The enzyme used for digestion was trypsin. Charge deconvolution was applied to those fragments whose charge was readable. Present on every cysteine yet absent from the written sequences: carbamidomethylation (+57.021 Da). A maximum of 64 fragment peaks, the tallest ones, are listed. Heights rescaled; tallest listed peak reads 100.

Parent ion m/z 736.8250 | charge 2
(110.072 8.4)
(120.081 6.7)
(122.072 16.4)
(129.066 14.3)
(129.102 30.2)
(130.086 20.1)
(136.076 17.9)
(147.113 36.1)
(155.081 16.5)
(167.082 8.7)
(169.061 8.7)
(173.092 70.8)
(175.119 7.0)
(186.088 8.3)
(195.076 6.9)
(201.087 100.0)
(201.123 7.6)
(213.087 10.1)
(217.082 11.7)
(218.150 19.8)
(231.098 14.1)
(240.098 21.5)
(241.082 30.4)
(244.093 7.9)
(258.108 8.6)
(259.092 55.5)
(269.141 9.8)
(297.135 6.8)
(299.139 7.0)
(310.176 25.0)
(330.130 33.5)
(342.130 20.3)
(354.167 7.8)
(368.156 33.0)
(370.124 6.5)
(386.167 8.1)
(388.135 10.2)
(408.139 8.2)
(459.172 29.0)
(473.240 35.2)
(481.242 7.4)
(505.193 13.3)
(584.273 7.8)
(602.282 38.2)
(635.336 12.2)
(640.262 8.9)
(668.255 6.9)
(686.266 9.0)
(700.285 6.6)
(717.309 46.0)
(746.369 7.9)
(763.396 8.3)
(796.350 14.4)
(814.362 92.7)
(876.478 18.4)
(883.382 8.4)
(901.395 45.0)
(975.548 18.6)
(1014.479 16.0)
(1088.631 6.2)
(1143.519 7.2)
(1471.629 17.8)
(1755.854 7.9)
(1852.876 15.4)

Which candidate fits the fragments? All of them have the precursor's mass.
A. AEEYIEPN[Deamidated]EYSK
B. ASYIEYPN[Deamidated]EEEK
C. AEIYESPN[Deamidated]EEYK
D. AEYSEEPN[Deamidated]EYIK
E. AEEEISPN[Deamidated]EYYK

E
Number of matched b and y ions: 4 for A, 1 for B, 3 for C, 2 for D and 12 for E.

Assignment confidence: 0.99
Peak labels: 147.113 [y1+], 310.176 [y2+], 473.240 [y3+], 602.282 [y4+], 717.309 [y5+], 814.362 [y6+], 901.395 [y7+], 1014.479 [y8+], 1143.519 [y9+], 201.087 [b2+], 330.130 [b3+], 459.172 [b4+], 129.102 [y1-H2O+], 130.086 [y1-NH3+], 584.273 [y4-H2O+], 700.285 [y5-NH3+], 796.350 [y6-H2O+], 883.382 [y7-H2O+], 173.092 [a2+], 201.123 [internal IS], 213.087 [internal PN[Deamidated]], 231.098 [internal EE-CO], 241.082 [internal EE-H2O], 259.092 [internal EE], 342.130 [internal PN[Deamidated]E], 370.124 [internal EEE-H2O], 388.135 [internal EEE], 408.139 [internal N[Deamidated]EY], 505.193 [internal PN[Deamidated]EY], 668.255 [internal PN[Deamidated]EYY], 136.076 [imm. Y]